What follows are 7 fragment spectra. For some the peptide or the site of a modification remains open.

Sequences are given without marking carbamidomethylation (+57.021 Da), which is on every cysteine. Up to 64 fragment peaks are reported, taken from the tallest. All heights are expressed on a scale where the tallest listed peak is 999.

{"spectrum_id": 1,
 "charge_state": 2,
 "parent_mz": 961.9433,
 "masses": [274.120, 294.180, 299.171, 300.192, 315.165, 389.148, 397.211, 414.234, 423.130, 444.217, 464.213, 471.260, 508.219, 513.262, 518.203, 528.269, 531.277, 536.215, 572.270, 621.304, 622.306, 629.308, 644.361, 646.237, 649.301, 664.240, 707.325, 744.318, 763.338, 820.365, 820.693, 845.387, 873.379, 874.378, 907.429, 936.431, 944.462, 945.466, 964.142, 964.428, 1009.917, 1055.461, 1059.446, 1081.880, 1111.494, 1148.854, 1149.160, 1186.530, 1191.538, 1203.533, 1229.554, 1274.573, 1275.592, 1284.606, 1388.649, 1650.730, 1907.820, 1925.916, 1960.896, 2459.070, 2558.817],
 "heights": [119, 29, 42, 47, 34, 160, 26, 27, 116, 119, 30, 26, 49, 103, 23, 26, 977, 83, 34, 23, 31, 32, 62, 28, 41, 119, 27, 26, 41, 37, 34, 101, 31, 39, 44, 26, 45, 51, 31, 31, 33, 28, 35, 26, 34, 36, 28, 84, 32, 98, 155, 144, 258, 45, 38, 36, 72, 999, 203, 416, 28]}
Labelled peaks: 274.120 -> b2 | 299.171 -> IAN internal | 315.165 -> y3-H2O | 389.148 -> b3 | 423.130 -> CDF internal | 508.219 -> a4 | 513.262 -> y5-H2O | 518.203 -> b4-H2O | 531.277 -> y5 | 536.215 -> b4 | 621.304 -> a5 | 644.361 -> y6 | 649.301 -> b5 | 1186.530 -> y11-NH3 | 1203.533 -> y11 | 1274.573 -> y12
ID: LCDFIANNTDDIPTEGK (confidence 0.90)

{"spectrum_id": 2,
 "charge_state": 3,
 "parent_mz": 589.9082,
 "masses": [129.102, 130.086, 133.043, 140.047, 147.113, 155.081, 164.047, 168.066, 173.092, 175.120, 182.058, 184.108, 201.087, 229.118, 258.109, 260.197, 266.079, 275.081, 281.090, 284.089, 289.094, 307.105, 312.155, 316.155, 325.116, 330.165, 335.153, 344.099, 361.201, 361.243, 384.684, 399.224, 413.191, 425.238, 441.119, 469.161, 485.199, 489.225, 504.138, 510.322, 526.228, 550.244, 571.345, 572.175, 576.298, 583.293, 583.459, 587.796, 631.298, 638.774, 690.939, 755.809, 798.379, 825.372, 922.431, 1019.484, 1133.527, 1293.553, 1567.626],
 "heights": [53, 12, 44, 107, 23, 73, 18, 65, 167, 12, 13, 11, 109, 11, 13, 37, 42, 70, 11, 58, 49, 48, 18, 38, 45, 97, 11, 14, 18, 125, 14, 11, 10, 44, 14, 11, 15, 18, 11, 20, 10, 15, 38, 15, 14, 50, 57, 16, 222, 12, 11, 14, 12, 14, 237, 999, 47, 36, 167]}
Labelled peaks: 133.043 -> Imm-C(cam) | 155.081 -> PG internal | 173.092 -> a2 | 175.120 -> y1 | 201.087 -> b2 | 258.109 -> b3 | 275.081 -> CN internal | 316.155 -> y5++ | 335.153 -> y2 | 384.684 -> y6++ | 413.191 -> y7++ | 631.298 -> y5 | 638.774 -> y11-NH3++ | 755.809 -> y13++ | 825.372 -> y7 | 922.431 -> y8 | 1019.484 -> y9 | 1133.527 -> y10 | 1293.553 -> y11 | 1567.626 -> y14
ID: AEGGCCNPPGHPQACR (confidence 0.99)

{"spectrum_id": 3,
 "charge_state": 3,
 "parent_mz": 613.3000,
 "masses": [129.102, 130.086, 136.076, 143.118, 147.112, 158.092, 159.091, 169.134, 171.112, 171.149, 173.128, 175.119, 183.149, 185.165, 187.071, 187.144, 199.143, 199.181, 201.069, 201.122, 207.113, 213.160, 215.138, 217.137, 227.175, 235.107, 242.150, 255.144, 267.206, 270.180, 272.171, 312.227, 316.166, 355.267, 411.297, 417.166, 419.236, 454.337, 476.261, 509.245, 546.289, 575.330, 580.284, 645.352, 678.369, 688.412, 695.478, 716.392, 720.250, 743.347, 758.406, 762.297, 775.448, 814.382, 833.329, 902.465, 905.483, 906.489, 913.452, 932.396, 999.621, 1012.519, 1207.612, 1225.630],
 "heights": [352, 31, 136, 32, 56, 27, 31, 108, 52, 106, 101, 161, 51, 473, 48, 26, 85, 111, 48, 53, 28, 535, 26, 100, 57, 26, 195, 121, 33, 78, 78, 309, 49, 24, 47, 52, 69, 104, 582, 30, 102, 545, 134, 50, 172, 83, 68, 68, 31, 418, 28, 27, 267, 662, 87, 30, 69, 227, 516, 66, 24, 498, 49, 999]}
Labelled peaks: 158.092 -> y1-NH3 | 175.119 -> y1 | 217.137 -> a2 | 255.144 -> y2-NH3 | 270.180 -> IVG internal | 272.171 -> y2 | 419.236 -> y3 | 476.261 -> y4 | 575.330 -> y5 | 688.412 -> y6 | 762.297 -> b7 | 775.448 -> y7 | 833.329 -> b8 | 906.489 -> y8 | 932.396 -> b9
ID: IMGDTDEAVMSIVGFPR (confidence 0.99)

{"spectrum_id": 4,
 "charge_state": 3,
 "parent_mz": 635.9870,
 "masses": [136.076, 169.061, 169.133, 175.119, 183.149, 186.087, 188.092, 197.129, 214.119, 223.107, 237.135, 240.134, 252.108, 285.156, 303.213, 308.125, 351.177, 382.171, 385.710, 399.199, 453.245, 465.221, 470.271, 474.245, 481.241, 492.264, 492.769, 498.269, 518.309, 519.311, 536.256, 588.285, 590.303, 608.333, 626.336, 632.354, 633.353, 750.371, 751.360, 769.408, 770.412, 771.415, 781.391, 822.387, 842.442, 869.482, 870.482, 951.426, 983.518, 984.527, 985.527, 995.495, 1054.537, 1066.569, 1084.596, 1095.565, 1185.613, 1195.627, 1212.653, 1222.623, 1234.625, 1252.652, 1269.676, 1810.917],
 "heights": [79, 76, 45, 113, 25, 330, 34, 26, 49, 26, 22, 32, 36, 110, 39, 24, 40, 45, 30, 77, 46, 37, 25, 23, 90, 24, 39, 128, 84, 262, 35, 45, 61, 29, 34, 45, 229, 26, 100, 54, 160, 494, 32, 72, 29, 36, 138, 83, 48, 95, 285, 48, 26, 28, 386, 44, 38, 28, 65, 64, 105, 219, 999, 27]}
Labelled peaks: 136.076 -> Imm-Y | 175.119 -> y1 | 474.245 -> y4 | 588.285 -> y5 | 751.360 -> y6 | 822.387 -> y7 | 842.442 -> b7 | 951.426 -> y8 | 1066.569 -> b9-H2O
ID: TKPIECIIEAYNNGQR (confidence 0.90)

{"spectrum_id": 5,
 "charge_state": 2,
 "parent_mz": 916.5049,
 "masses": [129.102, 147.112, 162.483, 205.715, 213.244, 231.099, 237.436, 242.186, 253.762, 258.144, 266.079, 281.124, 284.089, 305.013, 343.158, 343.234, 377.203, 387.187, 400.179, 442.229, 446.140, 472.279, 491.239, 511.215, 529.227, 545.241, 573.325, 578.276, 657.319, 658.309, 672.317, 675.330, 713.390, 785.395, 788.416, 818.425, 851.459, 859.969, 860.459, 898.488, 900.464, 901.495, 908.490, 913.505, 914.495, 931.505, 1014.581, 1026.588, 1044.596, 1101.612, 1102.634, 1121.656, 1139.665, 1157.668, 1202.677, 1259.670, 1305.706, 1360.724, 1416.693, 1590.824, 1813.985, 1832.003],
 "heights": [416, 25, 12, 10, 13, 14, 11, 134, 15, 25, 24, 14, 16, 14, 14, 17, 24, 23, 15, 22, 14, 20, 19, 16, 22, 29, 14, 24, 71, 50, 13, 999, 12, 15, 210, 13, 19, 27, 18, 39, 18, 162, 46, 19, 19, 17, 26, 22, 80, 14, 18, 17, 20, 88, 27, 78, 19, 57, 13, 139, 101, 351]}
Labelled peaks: 657.319 -> b5-H2O | 658.309 -> b5-NH3 | 675.330 -> b5 | 788.416 -> b6 | 901.495 -> b7 | 913.505 -> y8-H2O | 931.505 -> y8 | 1026.588 -> y9-H2O | 1044.596 -> y9 | 1139.665 -> y10-H2O | 1157.668 -> y10 | 1832.003 -> parent
ID: AHFYRLLPKSVDVMR (confidence 0.60); other (confidence 0.40)

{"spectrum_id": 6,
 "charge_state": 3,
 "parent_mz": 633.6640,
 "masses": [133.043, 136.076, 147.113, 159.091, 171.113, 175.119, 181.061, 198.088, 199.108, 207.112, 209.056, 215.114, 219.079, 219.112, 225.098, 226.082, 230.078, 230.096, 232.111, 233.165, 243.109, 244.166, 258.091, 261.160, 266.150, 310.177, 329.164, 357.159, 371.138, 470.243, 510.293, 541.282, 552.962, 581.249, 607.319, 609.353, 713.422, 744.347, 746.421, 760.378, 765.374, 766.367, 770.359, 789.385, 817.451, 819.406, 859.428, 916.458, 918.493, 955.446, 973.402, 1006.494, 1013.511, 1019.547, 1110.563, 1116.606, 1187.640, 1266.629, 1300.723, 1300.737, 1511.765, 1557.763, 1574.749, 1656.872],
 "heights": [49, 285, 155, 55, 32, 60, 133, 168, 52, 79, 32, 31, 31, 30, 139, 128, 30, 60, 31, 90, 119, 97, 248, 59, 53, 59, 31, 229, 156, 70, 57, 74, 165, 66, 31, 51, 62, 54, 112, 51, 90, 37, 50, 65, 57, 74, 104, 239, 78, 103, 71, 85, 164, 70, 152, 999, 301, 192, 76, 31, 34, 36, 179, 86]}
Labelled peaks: 133.043 -> Imm-C(cam) | 136.076 -> Imm-Y | 147.113 -> y1 | 171.113 -> PT-CO internal | 199.108 -> PT internal | 215.114 -> a2 | 225.098 -> b2-H2O | 226.082 -> b2-NH3 | 230.096 -> PC-CO internal | 243.109 -> b2 | 258.091 -> PC internal | 310.177 -> y2 | 357.159 -> PCV internal | 470.243 -> PCVL internal | 510.293 -> y4 | 541.282 -> PCVLA internal | 552.962 -> y15+++ | 581.249 -> b5-H2O | 607.319 -> PTTAHV internal | 609.353 -> y5 | 746.421 -> y6 | 765.374 -> b7-H2O | 766.367 -> b7-NH3 | 817.451 -> y7 | 918.493 -> y8 | 1019.547 -> y9 | 1116.606 -> y10 | 1187.640 -> y11 | 1300.723 -> y12 | 1656.872 -> y15
ID: QNPCVLAPTTAHVSLYK (confidence 0.99)

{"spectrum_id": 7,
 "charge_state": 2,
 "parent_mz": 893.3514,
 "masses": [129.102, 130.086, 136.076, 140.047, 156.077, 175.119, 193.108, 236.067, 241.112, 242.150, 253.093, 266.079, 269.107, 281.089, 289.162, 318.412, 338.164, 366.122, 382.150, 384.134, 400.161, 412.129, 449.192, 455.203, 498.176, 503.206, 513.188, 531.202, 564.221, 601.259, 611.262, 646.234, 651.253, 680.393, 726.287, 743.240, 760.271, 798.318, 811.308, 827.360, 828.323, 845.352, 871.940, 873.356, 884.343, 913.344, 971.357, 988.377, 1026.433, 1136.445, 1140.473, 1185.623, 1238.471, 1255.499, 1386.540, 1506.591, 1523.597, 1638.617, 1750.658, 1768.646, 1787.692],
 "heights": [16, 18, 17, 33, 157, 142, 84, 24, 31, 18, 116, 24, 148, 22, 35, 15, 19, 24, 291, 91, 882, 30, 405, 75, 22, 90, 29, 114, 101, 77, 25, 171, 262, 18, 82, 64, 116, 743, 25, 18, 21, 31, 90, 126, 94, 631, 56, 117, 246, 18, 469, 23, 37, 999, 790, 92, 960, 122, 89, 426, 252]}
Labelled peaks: 175.119 -> y1 | 241.112 -> HM-CO internal | 253.093 -> DH internal | 269.107 -> HM internal | 289.162 -> y2 | 382.150 -> b3-H2O | 384.134 -> DHM internal | 400.161 -> b3 | 449.192 -> y3 | 498.176 -> HMDN internal | 503.206 -> a4 | 513.188 -> b4-H2O | 531.202 -> b4 | 564.221 -> y4 | 646.234 -> b5 | 651.253 -> y5 | 743.240 -> b6-NH3 | 760.271 -> b6 | 798.318 -> y6 | 811.308 -> y13-NH3++ | 873.356 -> b7 | 884.343 -> parent-H2O++ | 913.344 -> y7 | 971.357 -> b8-NH3 | 988.377 -> b8 | 1026.433 -> y8 | 1140.473 -> y9 | 1238.471 -> y10-NH3 | 1255.499 -> y10 | 1386.540 -> y11 | 1523.597 -> y12 | 1638.617 -> y13
ID: FDHMDNLDFSDCNR (confidence 0.99)

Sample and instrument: The sample originates from Nematostella vectensis. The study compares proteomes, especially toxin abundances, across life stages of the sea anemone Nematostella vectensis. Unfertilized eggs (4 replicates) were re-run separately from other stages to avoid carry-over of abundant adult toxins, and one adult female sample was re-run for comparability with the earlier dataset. The digest was prepared with trypsin. Data were collected on Q Exactive. Where isotope peaks gave a fragment's charge, it was converted to its singly charged m/z.